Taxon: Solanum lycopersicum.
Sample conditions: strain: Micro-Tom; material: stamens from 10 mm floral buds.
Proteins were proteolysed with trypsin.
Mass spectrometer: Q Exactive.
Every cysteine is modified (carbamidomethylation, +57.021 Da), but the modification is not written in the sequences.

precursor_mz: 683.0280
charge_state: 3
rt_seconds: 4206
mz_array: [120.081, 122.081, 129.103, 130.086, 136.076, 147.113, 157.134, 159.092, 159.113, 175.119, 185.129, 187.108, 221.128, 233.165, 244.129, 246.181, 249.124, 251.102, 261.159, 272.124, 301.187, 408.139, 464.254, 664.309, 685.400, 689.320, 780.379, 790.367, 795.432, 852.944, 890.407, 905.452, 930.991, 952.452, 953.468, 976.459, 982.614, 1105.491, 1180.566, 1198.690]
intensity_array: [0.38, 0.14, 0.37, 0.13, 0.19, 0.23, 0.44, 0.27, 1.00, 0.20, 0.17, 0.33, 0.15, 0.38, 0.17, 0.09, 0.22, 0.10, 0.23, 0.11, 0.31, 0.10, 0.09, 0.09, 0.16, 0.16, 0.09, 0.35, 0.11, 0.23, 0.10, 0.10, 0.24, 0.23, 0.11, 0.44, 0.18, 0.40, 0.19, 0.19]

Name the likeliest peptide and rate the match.
#1 SVGVDYEVTDGERLPLAVK (confidence 99%)

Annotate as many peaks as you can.
129.103 → y1-H2O
130.086 → y1-NH3
136.076 → Y immonium
147.113 → y1
159.113 → y3++
187.108 → b2
244.129 → b3
246.181 → y2
272.124 → int GVD
408.139 → int DYE
795.432 → y14++
852.944 → y15++
930.991 → y17++
982.614 → y9
1198.690 → y11

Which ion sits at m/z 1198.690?
At m/z 1198.690: y11, corresponding to the last 11 residues (TDGERLPLAVK), charge 1+.